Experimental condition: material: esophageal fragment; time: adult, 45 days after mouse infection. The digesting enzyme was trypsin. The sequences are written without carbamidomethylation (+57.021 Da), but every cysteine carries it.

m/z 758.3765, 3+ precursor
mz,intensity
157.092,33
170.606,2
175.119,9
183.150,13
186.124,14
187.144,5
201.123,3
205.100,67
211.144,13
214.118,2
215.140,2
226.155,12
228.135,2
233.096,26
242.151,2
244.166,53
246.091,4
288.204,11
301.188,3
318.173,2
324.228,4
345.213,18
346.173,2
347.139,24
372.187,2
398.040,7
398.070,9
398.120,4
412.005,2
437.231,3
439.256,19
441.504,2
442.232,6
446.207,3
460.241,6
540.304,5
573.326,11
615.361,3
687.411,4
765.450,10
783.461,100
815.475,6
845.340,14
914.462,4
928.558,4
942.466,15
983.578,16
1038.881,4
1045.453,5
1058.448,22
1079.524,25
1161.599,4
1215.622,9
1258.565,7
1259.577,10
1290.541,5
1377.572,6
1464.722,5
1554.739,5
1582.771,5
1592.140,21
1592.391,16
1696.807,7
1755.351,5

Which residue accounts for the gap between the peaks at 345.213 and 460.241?
Peak-to-peak difference 115.028; matches aspartate (D), residue mass 115.027.

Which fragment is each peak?
internal LP-CO 183.150
internal NV-CO 186.124
internal SL 201.123
a2 205.100
internal LP 211.144
internal NV 214.118
y2-H2O 226.155
b2 233.096
y2 244.166
internal MN 246.091
internal LPL 324.228
y3 345.213
b3 347.139
internal PLLD 439.256
y4-H2O 442.232
b4 446.207
y4 460.241
internal PLLDT 540.304
y5 573.326
y7-H2O 765.450
y7 783.461
y16^2 914.462
y9 983.578
b11 1290.541
b12 1377.572

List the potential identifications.
TMNVNEDRNTDSLPLLDTPK, 99%

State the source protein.
Anion exchange protein (G4VMR3), residues 1335 to 1354.

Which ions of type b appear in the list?
b2, b3, b4, b11 and b12.

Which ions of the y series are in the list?
y2, y3, y4, y5, y7, y9 and y16.

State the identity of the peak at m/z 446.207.
m/z 446.207 is b4: the first 4 residues (TMNV), charge 1+.